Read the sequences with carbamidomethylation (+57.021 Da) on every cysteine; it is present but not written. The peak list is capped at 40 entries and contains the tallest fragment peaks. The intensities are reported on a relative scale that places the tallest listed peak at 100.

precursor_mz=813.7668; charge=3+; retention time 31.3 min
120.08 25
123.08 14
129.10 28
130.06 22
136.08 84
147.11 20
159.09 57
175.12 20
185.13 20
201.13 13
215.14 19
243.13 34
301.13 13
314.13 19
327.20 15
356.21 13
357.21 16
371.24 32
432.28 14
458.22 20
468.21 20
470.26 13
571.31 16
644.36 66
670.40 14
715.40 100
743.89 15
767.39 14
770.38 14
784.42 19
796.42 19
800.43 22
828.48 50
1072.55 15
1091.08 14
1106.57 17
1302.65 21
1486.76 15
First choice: IEQNLELLAITETWDNGKPVR
Assignment confidence: 90%
Formula: C108H175N29O35; Calculated mass: 2438.2805 Da; Precursor mass error: -0.8 ppm; Intensity explained: 31%; Bond coverage: 8 of 20; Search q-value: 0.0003
Identified fragments: y1 at 175.12, y3 at 371.24, y6 at 670.40, y9 at 1072.55, y11 at 1302.65, y13 at 1486.76, y13²⁺ at 743.89, y14²⁺ at 800.43, b2 at 243.13, b4-NH3 at 468.21, a2 at 215.14, internal-NLEL at 470.26, Imm-W at 159.09

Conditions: The sample: material: biological traces on historical clothing; extract: SDS-PAGE single band, trypsin digest. Digest: trypsin. Spectrometer: Orbitrap Astral.